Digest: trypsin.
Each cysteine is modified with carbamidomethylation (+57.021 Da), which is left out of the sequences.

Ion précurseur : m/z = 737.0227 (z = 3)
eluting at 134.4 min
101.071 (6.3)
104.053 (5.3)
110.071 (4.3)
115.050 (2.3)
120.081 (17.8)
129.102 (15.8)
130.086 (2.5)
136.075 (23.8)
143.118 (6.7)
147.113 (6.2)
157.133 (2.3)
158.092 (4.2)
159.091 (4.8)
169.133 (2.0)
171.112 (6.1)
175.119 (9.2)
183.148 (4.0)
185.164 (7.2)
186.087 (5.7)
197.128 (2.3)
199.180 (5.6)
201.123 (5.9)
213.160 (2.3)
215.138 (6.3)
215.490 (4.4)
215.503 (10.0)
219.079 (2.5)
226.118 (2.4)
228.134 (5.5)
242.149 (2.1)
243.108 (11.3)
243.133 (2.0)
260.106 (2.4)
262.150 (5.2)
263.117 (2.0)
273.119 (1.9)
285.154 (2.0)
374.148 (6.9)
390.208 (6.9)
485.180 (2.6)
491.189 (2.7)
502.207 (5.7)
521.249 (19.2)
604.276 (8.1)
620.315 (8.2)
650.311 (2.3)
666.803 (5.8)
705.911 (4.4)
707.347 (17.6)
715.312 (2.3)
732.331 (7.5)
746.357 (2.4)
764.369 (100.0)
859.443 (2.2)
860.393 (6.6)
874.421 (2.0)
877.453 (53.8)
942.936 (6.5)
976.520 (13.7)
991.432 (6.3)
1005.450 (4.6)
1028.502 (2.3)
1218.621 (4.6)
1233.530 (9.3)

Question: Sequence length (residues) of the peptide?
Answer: Its length is 21 residues.

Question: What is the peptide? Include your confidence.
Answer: MSSGQLQQMGGQVLGAVM(+15.99)QSR, probability 0.99

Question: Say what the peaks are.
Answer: y1 at 175.12 | y2 at 262.15 | y3 at 390.21 | y6 at 707.35 | y7 at 764.37 | y8 at 877.45 | y9 at 976.52 | y12 at 1218.62 | b2 at 219.08 | b5 at 491.19 | b6 at 604.28 | b7 at 732.33 | b8 at 860.39 | b9 at 991.43 | b12 at 1233.53 | y1-17 at 158.09 | y7-18 at 746.36 | y8-18 at 859.44 | b7-17 at 715.31 | internal GG at 115.05 | internal LG-28 at 143.12 | internal LG at 171.11 | internal VL-28 at 185.16 | internal GQ at 186.09 | internal VL at 213.16 | internal QV at 228.13 | internal QL at 242.15 | internal GGQ at 243.11 | internal QM at 260.11 | internal SGQ at 273.12 | internal GQV at 285.15 | internal QMGG at 374.15 | imm Q at 101.07 | imm M at 104.05

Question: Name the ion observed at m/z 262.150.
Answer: m/z 262.150, ion y2, the last 2 residues (SR), charge 1+.

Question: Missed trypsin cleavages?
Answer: Count: 0.

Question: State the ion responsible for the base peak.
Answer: The m/z 764.369 peak is y7, meaning the last 7 residues (GAVMQSR), charge 1+.